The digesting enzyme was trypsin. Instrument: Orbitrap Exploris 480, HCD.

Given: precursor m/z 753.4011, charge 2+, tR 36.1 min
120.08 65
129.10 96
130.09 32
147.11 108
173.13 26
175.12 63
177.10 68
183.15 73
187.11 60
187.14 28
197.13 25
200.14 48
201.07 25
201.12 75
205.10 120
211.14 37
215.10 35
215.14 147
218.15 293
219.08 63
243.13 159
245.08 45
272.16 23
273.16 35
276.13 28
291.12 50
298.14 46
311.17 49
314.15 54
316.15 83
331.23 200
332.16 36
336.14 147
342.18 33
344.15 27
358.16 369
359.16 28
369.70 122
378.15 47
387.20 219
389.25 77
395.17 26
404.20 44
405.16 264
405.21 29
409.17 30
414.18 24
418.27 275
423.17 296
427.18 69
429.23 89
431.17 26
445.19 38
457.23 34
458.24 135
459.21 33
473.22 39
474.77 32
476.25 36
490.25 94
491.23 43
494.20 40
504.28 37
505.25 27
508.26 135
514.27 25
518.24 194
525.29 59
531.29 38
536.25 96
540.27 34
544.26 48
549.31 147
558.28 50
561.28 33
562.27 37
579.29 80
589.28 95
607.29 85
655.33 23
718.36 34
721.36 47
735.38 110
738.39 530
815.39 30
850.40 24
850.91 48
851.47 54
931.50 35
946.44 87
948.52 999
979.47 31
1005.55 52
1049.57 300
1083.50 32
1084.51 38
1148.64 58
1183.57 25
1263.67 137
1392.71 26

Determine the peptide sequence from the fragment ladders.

Precursor m/z 753.4011 at 2+ works out to 1504.788 Da neutral mass.

y series read C-terminus first; origin at water plus a proton (19.018):
y1 175.12: +156.10 = R
y3 389.25: +214.13 = possibly L/I + T
y4 504.28: +115.03 = D
y6 738.39: +234.11 = possibly A + Y, or F + S, or H + P
y7 851.47: +113.08 = L/I
y8 948.52: +97.05 = P
y9 1049.57: +101.05 = T
y10 1148.64: +99.07 = V
y11 1263.67: +115.03 = D
y12 1392.71: +129.04 = E
Step from the final y ion to the whole peptide (MH+): 113.08 = L/I

b series read N-terminus first; origin at a proton (1.007):
b2 243.13: +242.12 = possibly E + L/I, or K + N
b3 358.16: +115.03 = D
b4 457.23: +99.07 = V
b5 558.28: +101.05 = T
b6 655.33: +97.05 = P

What the steps support is LEDVTPL[gap 234.11]D[gap 214.13]R; they leave the rest open. Leu and Ile weigh the same, so both are written L.

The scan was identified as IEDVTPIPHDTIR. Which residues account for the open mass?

234.11: PH, 234.112 by calculation
214.13: TI, 214.132 by calculation
The peptide's calculated mass is 1504.789 Da.

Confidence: very strong, 99%
Assigned peaks: 175.12 [y1] | 215.14 [a2] | 243.13 [b2] | 298.14 [DVT-H2O internal] | 316.15 [DVT internal] | 344.15 [EDV internal] | 358.16 [b3] | 369.70 [y6 2+] | 389.25 [y3] | 429.23 [a4] | 445.19 [EDVT internal] | 457.23 [b4] | 474.77 [y8 2+] | 504.28 [y4] | 525.29 [y9 2+] | 540.27 [b5-H2O] | 558.28 [b5] | 655.33 [b6] | 721.36 [y6-NH3] | 738.39 [y6] | 851.47 [y7] | 931.50 [y8-NH3] | 948.52 [y8] | 1049.57 [y9] | 1148.64 [y10] | 1263.67 [y11] | 1392.71 [y12]